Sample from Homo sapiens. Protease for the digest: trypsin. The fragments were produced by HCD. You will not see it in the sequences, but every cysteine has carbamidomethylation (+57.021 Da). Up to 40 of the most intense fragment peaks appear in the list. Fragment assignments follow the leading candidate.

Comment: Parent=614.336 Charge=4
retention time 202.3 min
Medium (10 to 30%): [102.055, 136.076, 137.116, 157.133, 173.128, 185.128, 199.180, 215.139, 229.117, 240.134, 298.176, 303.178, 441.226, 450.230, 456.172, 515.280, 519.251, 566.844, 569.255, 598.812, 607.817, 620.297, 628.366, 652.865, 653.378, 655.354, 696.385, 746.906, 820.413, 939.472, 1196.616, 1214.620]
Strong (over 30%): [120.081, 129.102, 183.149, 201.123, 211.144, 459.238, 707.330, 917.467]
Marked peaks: a1 = 102.06 | int SL-CO = 173.13 | int LP-CO = 183.15 | int SL = 201.12 | int LP = 211.14 | int SLP = 298.18 | y2 = 303.18 | y8-H2O^2+ = 450.23 | b4-H2O = 456.17 | y8^2+ = 459.24 | y4 = 519.25 | b5-H2O = 569.26 | b11-H2O^2+ = 598.81 | b11^2+ = 607.82 | y5 = 620.30 | b12-H2O^2+ = 655.35 | y6 = 707.33 | y7 = 820.41 | y8 = 917.47 | b8-H2O = 939.47 | b11-H2O = 1196.62 | b11 = 1214.62
Matches: {"ETNELLKELGSLPLPLSTSEQR": 0.90}
Mods: none; Share of listed intensity explained: 70%; Taxon: Homo sapiens; Observed mass: 2453.315 Da; Order not shown by the fragments: E1-S11, L12-L14, S19-E20, Q21-R22